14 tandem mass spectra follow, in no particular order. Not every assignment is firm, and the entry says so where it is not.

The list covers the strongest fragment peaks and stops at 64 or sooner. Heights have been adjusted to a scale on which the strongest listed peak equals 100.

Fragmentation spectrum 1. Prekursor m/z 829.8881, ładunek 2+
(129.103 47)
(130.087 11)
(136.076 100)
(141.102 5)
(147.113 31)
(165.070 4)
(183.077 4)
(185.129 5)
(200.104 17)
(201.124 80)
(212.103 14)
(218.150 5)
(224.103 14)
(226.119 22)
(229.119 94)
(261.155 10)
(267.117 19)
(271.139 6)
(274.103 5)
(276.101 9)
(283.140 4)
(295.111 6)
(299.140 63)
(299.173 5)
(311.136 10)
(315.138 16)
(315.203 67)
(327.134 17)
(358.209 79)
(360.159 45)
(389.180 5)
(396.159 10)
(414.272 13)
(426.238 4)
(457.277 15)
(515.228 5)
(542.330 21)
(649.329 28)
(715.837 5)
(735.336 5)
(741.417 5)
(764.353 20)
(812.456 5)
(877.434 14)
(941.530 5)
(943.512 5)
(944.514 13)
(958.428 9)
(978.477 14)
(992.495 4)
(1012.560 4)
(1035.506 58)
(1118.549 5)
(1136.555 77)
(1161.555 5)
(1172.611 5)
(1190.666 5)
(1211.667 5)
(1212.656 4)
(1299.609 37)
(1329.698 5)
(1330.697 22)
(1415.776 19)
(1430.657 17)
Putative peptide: DIMYTGTLDC[Carbamidomethyl]WRK (confidence 99%)
Mods: carbamidomethylation on C10
Precursor mass error: +1.4 ppm
Cleavages seen: 9 of 12
Precursor neutral mass: 1657.762 Da
Matched peaks:
136.076: immonium Y
229.119: b2
201.124: a2
1136.555: y9
1035.506: y8
129.103: y1-H2O
360.159: b3
1299.609: y10
147.113: y1
649.329: y4
764.353: y5
267.117: MY-CO internal
1430.657: y11
877.434: y6
978.477: y7
130.087: y1-NH3
396.159: MYT internal
295.111: MY internal
1118.549: y9-H2O
715.837: y11^2
Probable second peptide in the scan: M[Oxidation]QGSITTPGSIALAQAQAQAQVPAK (3+), giving y2 218.150, b2 276.101, y3 315.203, y4 414.272, y5 542.330, b7 735.336

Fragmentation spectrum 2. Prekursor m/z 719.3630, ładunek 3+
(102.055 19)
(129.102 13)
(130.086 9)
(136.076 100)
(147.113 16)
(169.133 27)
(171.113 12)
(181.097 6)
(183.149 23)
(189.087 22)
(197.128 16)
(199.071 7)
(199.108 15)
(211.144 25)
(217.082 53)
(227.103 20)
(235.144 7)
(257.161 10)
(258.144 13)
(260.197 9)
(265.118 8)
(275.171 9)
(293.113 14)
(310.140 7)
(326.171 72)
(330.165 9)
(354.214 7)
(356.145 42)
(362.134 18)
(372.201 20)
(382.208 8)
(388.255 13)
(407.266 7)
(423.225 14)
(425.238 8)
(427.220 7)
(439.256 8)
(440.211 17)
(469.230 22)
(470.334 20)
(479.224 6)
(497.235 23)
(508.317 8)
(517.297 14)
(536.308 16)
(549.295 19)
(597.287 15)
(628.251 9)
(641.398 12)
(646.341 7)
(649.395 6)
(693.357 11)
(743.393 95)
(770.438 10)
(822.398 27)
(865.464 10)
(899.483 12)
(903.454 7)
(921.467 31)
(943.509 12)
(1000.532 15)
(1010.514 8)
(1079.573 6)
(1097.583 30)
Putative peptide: GPGGLDPVEVYESLPEELQK (confidence 99%)
Mods: none
Precursor mass error: -0.6 ppm
Cleavages seen: 12 of 19
Precursor neutral mass: 2155.067 Da
Matched peaks:
136.076: immonium Y
743.393: y6
326.171: LDP internal
356.145: PEE internal
921.467: b10
822.398: b9
497.235: b6
469.230: LPEE internal
372.201: y6^2
102.055: immonium E
440.211: PGGLD internal
147.113: y1
597.287: PEELQ internal
517.297: y4
129.102: y1-H2O
258.144: y2-NH3
388.255: y3
943.509: y8
693.357: b8
257.161: y2-H2O
130.086: y1-NH3
275.171: y2
425.238: LDPV internal
382.208: b5
646.341: y5
354.214: a5
903.454: b10-H2O
479.224: b6-H2O
Probable second peptide in the scan: SELPLDPLPVPTEEGNPLLK (3+), giving b2 217.082, y2 260.197, b3 330.165, b4 427.220, y4 470.334, y6 641.398, y7 770.438, b8 865.464, y8 899.483, y9 1000.532, y10 1097.583

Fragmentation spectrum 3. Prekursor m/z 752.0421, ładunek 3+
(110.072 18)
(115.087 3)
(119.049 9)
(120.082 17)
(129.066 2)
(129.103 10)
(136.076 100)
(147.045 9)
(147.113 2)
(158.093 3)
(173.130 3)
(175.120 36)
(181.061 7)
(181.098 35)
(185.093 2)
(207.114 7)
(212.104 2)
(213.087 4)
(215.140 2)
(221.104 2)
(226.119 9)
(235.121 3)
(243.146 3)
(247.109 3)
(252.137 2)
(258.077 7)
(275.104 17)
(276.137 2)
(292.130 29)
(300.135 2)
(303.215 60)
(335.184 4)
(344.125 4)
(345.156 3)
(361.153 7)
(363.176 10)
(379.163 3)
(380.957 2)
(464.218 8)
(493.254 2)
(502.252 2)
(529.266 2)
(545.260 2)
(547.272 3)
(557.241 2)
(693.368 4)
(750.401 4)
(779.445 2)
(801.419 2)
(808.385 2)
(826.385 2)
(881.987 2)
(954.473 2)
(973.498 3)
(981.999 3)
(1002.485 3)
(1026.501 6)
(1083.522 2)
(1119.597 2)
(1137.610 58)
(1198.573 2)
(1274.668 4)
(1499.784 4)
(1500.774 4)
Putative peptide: YQSFQTPQHPSFLFQDKR (confidence 90%)
Mods: none
Precursor mass error: +3.4 ppm
Cleavages seen: 8 of 17
Precursor neutral mass: 2253.104 Da
Matched peaks:
136.076: immonium Y
303.215: y2
1137.610: y9
175.120: y1
292.130: b2
110.072: immonium H
120.082: immonium F
275.104: b2-NH3
226.119: PQ internal
464.218: SFQT internal
361.153: b3-H2O
750.401: y12^2
1274.668: y10
693.368: y5
1499.784: y12
981.999: y16^2
235.121: HP internal
379.163: b3
158.093: y1-NH3
1119.597: y9-H2O
185.093: PS internal
276.137: FQ internal

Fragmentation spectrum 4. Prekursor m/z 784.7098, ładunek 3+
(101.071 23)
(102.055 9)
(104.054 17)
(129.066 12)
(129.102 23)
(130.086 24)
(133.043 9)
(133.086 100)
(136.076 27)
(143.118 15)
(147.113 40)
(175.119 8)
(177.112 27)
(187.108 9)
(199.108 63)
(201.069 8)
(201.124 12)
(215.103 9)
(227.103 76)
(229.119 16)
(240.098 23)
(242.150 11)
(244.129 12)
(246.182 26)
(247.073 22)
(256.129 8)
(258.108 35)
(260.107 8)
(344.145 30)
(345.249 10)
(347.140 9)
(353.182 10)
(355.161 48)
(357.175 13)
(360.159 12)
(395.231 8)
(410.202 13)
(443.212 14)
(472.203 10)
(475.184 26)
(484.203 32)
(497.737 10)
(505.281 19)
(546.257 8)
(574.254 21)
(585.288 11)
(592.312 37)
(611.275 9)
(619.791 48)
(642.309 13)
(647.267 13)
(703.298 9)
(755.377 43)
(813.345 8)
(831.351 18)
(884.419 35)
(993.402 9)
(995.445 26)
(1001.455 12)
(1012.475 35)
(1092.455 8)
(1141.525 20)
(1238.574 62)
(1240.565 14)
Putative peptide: MDLDVEQLGIPEQEYSC[Carbamidomethyl]VVK (confidence 99%)
Mods: carbamidomethylation on C17
Precursor mass error: +2.2 ppm
Cleavages seen: 17 of 19
Precursor neutral mass: 2351.108 Da
Matched peaks:
227.103: PE internal
199.108: PE-CO internal
1238.574: y10
355.161: PEQ internal
619.791: y10^2
755.377: y6
147.113: y1
592.312: y5
258.108: EQ internal
884.419: y7
1012.475: y8
484.203: PEQE internal
344.145: DLD internal
136.076: immonium Y
475.184: b4
995.445: y8-NH3
246.182: y2
130.086: y1-NH3
129.102: y1-H2O
101.071: immonium Q
240.098: EQ-H2O internal
247.073: b2
574.254: b5
1141.525: y9
505.281: y4
831.351: b7
104.054: immonium M
229.119: DL internal
443.212: DLDV internal
357.175: VEQ internal
647.267: PEQEY internal
360.159: b3
1001.455: b9
201.124: DL-CO internal
242.150: QL internal
497.737: y8-H2O^2
472.203: DVEQ internal
345.249: y3
133.043: immonium C(cam)
611.275: y10-NH3^2
102.055: immonium E
703.298: b6
215.103: DV internal
347.140: SC[Carbamidomethyl]V internal
187.108: DV-CO internal
260.107: C[Carbamidomethyl]V internal
813.345: b7-H2O
546.257: a5

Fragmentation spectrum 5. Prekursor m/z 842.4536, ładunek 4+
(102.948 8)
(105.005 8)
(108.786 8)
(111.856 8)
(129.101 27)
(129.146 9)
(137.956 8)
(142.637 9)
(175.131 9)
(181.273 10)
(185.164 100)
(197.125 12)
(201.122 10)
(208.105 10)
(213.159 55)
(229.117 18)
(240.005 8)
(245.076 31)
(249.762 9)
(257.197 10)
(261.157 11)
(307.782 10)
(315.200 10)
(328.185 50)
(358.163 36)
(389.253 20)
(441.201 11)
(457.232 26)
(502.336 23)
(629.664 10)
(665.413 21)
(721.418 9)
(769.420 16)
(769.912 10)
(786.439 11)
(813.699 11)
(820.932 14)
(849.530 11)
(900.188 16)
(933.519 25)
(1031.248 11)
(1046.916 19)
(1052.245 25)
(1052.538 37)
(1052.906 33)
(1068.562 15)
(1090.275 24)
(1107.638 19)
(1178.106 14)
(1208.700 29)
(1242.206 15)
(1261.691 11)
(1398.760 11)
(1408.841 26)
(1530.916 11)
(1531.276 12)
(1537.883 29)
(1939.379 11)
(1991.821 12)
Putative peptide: VLDELTLTKADLEM[Oxidation]QIESLTEELAYLKKN (confidence 90%)
Mods: oxidation on M14
Precursor mass error: +9.7 ppm
Cleavages seen: 8 of 28
Precursor neutral mass: 3365.785 Da
Matched peaks:
185.164: a2
213.159: b2
328.185: b3
358.163: LDE internal
457.232: b4
502.336: y4
389.253: y3
769.420: y13^2
849.530: y7
261.157: y2

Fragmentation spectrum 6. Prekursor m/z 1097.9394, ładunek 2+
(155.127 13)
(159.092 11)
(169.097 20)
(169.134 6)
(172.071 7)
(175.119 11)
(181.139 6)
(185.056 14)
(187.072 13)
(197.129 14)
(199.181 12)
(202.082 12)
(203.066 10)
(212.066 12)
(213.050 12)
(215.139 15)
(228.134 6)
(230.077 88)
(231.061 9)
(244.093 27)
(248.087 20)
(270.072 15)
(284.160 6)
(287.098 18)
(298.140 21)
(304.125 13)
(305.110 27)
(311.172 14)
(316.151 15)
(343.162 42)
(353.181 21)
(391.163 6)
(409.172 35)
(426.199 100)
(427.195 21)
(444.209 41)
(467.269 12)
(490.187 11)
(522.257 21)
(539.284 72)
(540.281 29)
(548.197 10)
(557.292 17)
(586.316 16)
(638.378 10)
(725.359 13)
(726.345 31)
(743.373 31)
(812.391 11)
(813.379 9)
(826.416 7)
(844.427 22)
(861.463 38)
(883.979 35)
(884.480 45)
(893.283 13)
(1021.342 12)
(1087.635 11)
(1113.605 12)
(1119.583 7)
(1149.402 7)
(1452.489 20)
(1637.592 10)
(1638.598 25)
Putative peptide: DNLTLWTSDQQDDDGGEGNN[Deamidated] (confidence 50%); alternatively DNLTLWTSDQQDDDGGEGN[Deamidated]N (confidence 45%)
Too few site-determining ions to place the modification firmly.
Precursor neutral mass: 2193.864 Da
Matched peaks (first sequence):
426.199: b4-H2O
230.077: b2
539.284: b5-H2O
343.162: b3
444.209: b4
726.345: b6-NH3
743.373: b6
244.093: DQ internal
305.110: y3
1638.598: y15
844.427: b7
248.087: y2
1452.489: y14
287.098: y3-H2O
557.292: b5
215.139: LT internal
197.129: LT-H2O internal
185.056: SD-H2O internal
893.283: y9
725.359: b6-H2O
187.072: GE internal
212.066: b2-H2O
213.050: b2-NH3
202.082: a2
1021.342: y10
159.092: immonium W
203.066: SD internal
548.197: y6
231.061: y2-NH3
826.416: b7-H2O
172.071: GN internal
1149.402: y11
228.134: NL internal

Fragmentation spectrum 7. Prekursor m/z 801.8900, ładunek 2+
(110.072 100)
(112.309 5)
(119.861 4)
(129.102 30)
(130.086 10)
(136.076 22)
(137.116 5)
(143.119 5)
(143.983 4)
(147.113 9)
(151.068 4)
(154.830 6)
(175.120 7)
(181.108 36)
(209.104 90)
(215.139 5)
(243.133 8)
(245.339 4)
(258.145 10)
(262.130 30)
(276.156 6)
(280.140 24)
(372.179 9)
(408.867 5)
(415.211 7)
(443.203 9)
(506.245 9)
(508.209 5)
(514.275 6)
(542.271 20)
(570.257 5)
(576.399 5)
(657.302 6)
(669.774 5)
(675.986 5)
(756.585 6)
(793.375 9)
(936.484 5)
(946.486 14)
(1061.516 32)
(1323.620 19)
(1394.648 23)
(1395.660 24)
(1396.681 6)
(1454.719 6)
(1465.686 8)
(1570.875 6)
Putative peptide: HAAYVN[Deamidated]NLNVTEEK (confidence 98%)
Mods: deamidation on N6
Precursor mass error: -1.9 ppm
Cleavages seen: 8 of 13
Precursor neutral mass: 1601.765 Da
Matched peaks:
110.072: immonium H
209.104: b2
181.108: a2
1061.516: y9
129.102: y1-H2O
262.130: b3-H2O
280.140: b3
136.076: immonium Y
542.271: b5
946.486: y8
258.145: y2-H2O
130.086: y1-NH3
793.375: precursor-NH3^2
147.113: y1
506.245: y4
443.203: b4
415.211: a4
657.302: b6
276.156: y2
514.275: a5

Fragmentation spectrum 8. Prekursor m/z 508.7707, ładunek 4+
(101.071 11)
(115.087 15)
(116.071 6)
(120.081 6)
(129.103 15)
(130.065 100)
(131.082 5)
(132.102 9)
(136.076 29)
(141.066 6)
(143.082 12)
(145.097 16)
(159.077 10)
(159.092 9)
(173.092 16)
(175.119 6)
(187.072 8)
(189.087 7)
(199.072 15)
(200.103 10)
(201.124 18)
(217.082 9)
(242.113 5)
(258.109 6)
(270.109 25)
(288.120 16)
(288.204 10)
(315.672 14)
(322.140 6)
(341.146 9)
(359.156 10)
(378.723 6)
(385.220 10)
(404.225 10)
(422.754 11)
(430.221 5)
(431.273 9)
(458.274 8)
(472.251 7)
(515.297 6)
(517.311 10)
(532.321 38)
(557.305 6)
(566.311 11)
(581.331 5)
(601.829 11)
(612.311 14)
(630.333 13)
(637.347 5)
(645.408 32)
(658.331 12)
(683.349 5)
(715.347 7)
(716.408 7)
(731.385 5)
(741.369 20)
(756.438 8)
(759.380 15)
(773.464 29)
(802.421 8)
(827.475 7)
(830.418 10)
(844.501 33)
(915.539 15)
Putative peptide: DLRSWTAADTAAQITQRK (confidence 99%)
Mods: none
Precursor mass error: +1.9 ppm
Cleavages seen: 12 of 17
Precursor neutral mass: 2031.054 Da
Matched peaks:
532.321: y4
844.501: y7
645.408: y5
773.464: y6
270.109: ADT-H2O internal
741.369: b6-H2O
201.124: a2
288.120: ADT internal
915.539: y8
129.103: y1-H2O
759.380: b6
630.333: a5
658.331: b5
101.071: immonium Q
601.829: y11^2
566.311: y10^2
422.754: y7^2
385.220: b3
830.418: b7
359.156: TAAD internal
431.273: y3
159.092: immonium W
458.274: y8^2
802.421: a7
756.438: y6-NH3
472.251: b4
827.475: y7-NH3
378.723: y6-NH3^2
515.297: y4-NH3
258.109: AAD internal
557.305: y10-H2O^2
637.347: y12^2
731.385: a6
430.221: RSW internal

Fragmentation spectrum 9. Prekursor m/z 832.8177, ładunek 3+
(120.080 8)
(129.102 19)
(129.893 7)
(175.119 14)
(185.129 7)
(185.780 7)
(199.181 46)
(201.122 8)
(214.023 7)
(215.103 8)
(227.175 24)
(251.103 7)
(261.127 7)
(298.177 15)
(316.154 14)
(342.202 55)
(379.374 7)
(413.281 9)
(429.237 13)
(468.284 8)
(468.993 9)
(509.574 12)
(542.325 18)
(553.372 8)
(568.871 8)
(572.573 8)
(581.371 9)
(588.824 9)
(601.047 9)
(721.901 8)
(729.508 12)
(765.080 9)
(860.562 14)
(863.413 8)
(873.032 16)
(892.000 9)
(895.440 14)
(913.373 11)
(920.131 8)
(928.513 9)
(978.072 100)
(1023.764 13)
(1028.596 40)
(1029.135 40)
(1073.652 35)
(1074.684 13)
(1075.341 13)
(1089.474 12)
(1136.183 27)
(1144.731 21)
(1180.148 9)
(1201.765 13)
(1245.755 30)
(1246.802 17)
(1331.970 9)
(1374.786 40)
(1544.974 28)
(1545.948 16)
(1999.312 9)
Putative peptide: LLDVTPLSLGIETAGGVMTVLIKR (confidence 90%)
Mods: none
Precursor mass error: -3.4 ppm
Cleavages seen: 9 of 23
Precursor neutral mass: 2495.431 Da
Matched peaks:
978.072: y19^2
342.202: b3
199.181: a2
1028.596: y20^2
1374.786: y13
1073.652: y10
1245.755: y12
227.175: b2
542.325: b5
298.177: VTP internal
175.119: y1
429.237: LDVT internal
729.508: y6
468.284: PLSLG internal
201.122: VT internal
215.103: DV internal

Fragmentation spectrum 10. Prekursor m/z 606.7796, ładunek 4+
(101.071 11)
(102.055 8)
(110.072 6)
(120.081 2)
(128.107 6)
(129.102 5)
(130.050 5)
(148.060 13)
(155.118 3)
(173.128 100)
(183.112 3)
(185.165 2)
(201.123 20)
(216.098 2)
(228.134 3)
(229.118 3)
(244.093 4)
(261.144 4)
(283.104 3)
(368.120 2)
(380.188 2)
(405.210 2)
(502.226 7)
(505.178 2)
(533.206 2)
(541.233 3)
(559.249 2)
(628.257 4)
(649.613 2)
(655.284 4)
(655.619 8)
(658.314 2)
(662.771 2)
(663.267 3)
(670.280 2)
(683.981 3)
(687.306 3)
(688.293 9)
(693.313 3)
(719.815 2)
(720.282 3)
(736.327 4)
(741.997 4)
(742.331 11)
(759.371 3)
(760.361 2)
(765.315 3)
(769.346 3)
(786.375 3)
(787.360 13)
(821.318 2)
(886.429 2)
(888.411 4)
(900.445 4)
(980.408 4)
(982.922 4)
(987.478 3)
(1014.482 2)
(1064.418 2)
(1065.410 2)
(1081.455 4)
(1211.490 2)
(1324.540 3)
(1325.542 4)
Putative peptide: TVETRDGQ[Deamidated]VINETSQHHDDLE (confidence 90%); alternatively TVETRDGQVIN[Deamidated]ETSQHHDDLE (confidence 10%)
Too few site-determining ions to place the modification firmly.
Mods: deamidation on Q8
Precursor mass error: +2.3 ppm
Cleavages seen: 11 of 20
Precursor neutral mass: 2423.089 Da
Matched peaks (first sequence):
173.128: a2
201.123: b2
148.060: y1
101.071: immonium Q
742.331: b7-NH3
102.055: immonium E
502.226: ETRD internal
110.072: immonium H
130.050: y1-H2O
261.144: y2
1081.455: y9
244.093: NE internal
888.411: b8
741.997: y19^3
1325.542: y11 M+1
980.408: y8
628.257: y5
987.478: b9
663.267: y11^2 M+1
229.118: VE internal
765.315: y6
183.112: b2-H2O
228.134: IN internal
541.233: y9^2
1324.540: y11
1064.418: y9-NH3
368.120: HDD internal
662.771: y11^2
380.188: b7^2
505.178: HHDD internal
216.098: SQ internal

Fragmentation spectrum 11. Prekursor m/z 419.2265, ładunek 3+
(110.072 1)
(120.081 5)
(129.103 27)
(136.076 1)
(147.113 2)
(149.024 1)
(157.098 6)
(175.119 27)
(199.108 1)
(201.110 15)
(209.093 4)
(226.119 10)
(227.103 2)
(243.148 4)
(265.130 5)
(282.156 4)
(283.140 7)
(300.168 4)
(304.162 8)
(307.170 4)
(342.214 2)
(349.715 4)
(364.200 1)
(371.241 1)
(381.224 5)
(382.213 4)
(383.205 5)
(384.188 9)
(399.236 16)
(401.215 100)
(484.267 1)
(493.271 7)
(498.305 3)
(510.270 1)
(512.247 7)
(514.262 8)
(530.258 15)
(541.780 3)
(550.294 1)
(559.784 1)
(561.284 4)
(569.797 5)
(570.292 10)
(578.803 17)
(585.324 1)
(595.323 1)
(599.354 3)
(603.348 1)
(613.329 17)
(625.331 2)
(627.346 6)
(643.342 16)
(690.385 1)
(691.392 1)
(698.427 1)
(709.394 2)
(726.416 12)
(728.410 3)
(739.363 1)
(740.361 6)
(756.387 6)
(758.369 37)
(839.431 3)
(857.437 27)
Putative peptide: VGNKVDLEPER (confidence 99%)
Mods: none
Precursor mass error: +0.7 ppm
Cleavages seen: 10 of 10
Precursor neutral mass: 1254.658 Da
Matched peaks:
401.215: y3
758.369: y6
175.119: y1
857.437: y7
129.103: a2
578.803: y10^2
613.329: b6
643.342: y5
399.236: b4
530.258: y4
201.110: y3^2
726.416: b7
570.292: y10-NH3^2
384.188: y3-NH3
304.162: y2
493.271: y8^2
512.247: y4-H2O
157.098: b2
740.361: y6-H2O
383.205: y3-H2O
569.797: y10-H2O^2
381.224: b4-H2O
243.148: a3
382.213: b4-NH3
300.168: GNK internal
209.093: EP-H2O internal
307.170: b6^2
839.431: y7-H2O
498.305: b5
541.780: y9-NH3^2
342.214: NKV internal
625.331: y5-H2O
227.103: EP internal
709.394: b7-NH3
550.294: y9^2
199.108: EP-CO internal
595.323: b6-H2O
484.267: y8-H2O^2
371.241: a4

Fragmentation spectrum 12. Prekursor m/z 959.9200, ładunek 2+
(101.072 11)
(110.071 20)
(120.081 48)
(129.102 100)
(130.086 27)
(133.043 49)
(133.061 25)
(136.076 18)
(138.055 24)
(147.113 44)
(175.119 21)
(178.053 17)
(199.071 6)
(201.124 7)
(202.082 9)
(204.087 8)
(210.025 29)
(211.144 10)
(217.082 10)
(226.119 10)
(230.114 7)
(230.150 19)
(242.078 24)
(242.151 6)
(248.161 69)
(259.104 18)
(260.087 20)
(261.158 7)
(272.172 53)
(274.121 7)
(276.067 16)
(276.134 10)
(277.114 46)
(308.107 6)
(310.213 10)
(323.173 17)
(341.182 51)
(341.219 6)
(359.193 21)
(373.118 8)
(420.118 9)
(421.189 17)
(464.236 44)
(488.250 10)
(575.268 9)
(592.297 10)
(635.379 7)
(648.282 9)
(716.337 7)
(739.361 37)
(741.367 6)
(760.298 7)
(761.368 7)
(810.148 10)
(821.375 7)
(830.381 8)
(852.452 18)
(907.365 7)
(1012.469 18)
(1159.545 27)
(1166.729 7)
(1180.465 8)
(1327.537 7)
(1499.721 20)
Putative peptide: GSDC[Carbamidomethyl]PDKFC[Carbamidomethyl]LFQSETK (confidence 99%)
Mods: carbamidomethylation on C4 and carbamidomethylation on C9
Precursor mass error: +0.9 ppm
Cleavages seen: 10 of 15
Precursor neutral mass: 1917.825 Da
Matched peaks:
129.102: y1-H2O
248.161: y2
341.182: PDK internal
133.043: immonium C(cam)
120.081: immonium F
464.236: y4
147.113: y1
739.361: y6
1159.545: y9
130.086: y1-NH3
242.078: b3-H2O
359.193: y3-H2O
1499.721: y12
260.087: b3
230.150: y2-H2O
852.452: y7
1012.469: y8
421.189: FC[Carbamidomethyl]L internal
276.067: DC[Carbamidomethyl] internal
101.072: immonium Q
488.250: PDKF internal
592.297: y5
217.082: SE internal
276.134: FQ internal
575.268: y5-NH3
420.118: b4
648.282: PDKFC[Carbamidomethyl] internal
1180.465: b10
830.381: y13^2
373.118: DC[Carbamidomethyl]P internal
760.298: b7
1327.537: b11
907.365: b8
821.375: y13-H2O^2
261.158: LF internal
761.368: PDKFC[Carbamidomethyl]L internal
274.121: C[Carbamidomethyl]L internal
741.367: y12-H2O^2
199.071: SE-H2O internal
308.107: FC[Carbamidomethyl] internal

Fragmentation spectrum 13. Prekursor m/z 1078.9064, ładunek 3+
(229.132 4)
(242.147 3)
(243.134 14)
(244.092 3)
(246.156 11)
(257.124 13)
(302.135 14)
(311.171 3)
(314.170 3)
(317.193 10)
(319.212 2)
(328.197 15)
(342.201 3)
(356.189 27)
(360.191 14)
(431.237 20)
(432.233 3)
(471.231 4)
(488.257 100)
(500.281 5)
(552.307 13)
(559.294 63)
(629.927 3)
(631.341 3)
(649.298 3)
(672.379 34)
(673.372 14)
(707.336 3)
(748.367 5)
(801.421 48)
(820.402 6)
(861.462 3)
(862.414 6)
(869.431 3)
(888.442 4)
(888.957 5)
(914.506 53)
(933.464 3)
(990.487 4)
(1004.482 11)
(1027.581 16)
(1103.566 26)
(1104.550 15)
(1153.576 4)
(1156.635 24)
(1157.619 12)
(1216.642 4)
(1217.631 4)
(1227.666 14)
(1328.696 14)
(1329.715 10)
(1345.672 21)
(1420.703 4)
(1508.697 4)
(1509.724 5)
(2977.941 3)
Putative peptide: ERVGAGAPVYM[Oxidation]AAVLEYLTAEILELAGNAAR (confidence 90%)
Mods: oxidation on M11
Precursor mass error: +6.8 ppm
Cleavages seen: 11 of 30
Precursor neutral mass: 3233.697 Da
Matched peaks:
488.257: y5
559.294: y6
914.506: y9
801.421: y8
672.379: y7
1156.635: y11
431.237: y4
1027.581: y10
1104.550: b21^2
302.135: TAE internal
1227.666: y12
360.191: PVY internal
243.134: LE internal
257.124: NAA internal
246.156: y2
317.193: y3
229.132: y2-NH3
1217.631: b23^2
888.442: b17-H2O^2
471.231: y5-NH3
649.298: PVYM[Oxidation]AA internal
342.201: VLE internal
314.170: AEI internal

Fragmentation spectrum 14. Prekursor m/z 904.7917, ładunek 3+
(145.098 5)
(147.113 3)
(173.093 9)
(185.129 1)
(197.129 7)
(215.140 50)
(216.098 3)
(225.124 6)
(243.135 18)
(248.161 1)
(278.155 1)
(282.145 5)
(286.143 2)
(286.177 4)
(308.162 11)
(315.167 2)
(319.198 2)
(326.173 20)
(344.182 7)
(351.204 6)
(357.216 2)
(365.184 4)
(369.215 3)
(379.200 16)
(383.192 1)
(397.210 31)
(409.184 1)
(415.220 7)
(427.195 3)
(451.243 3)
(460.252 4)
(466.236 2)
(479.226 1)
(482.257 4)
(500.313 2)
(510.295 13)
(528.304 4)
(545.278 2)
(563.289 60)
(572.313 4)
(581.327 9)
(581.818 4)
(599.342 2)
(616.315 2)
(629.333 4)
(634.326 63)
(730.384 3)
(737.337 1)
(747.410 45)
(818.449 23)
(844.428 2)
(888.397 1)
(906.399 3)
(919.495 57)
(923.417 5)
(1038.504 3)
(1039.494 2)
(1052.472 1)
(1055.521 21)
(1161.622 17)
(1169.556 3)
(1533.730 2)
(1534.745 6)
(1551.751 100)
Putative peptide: GTTMYPGIADRMQKEITALAPSTMK as its M+1 isotope (confidence 85%)
Mods: none
Cleavages seen: 10 of 24
Precursor neutral mass: 2711.353 Da (M+1 peak)
Matched peaks:
634.326: y6
563.289: y5
919.495: y9
215.140: IT internal
747.410: y7
818.449: y8
326.173: EIT-H2O internal
243.135: EI internal
1161.622: y11
379.200: y3
173.093: TA internal
197.129: IT-H2O internal
415.220: EITA internal
344.182: EIT internal
225.124: EI-H2O internal
1534.745: b14-NH3 M+1
145.098: TA-CO internal
282.145: y5^2
460.252: y9^2
286.177: ITA internal
572.313: y11-H2O^2
369.215: LAPS internal
147.113: y1
451.243: y9-H2O^2
730.384: y7-NH3
545.278: y5-H2O
1533.730: b14-NH3
616.315: y6-H2O
466.236: y4
286.143: PST internal
357.216: TALA internal
185.129: IA internal
278.155: y2

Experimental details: Species of origin: Homo sapiens. Fragmented by HCD.